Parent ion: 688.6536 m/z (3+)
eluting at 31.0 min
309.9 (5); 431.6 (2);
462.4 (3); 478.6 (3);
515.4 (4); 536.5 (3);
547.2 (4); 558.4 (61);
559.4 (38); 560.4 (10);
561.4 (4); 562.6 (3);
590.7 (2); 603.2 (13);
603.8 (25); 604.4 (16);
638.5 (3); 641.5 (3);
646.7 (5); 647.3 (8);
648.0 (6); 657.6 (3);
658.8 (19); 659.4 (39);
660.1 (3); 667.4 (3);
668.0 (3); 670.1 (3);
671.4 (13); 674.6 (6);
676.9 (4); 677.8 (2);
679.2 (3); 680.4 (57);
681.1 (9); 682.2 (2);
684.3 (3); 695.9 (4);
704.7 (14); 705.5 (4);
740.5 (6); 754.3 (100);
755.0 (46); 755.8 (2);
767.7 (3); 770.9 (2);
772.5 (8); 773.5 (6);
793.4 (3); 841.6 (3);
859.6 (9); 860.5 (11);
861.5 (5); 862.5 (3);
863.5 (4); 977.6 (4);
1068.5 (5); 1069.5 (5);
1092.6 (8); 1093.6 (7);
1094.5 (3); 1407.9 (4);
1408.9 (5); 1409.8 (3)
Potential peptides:
* [TMT6plex]-DSETAEDDISDVPGTQR (0.99)
Modified residues: a TMT 6/10/11-plex tag on the N-terminus | Molecular formula: C80[13C]4H135N22[15N]O37 | Calculated mass: 2062.9494 Da | Mass error: -5.0 ppm | Matched intensity: 35% | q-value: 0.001 | Taxon: Mus musculus | Observed mass: 2062.939 Da
Ion assignments: y5 at 558.4, b9 2+ at 603.2, b11 2+ at 704.7, b12 2+ at 754.3, y7 at 772.5, y8 at 859.6, y16 2+ at 860.5, b7 at 977.6, b8 at 1092.6, b11 at 1407.9

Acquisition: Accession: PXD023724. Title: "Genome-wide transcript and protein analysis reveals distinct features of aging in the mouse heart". Taxon: Mus musculus. Sample details: strain: Diversity Outbred; material: heart; mixed in run: 10 mice of ages 6, 12 and 18 months, both sexes. Proteins were cut into peptides with trypsin. Spectra were recorded on Orbitrap Fusion using CID fragmentation. MS2 resolution: low (0.5 m/z tolerance).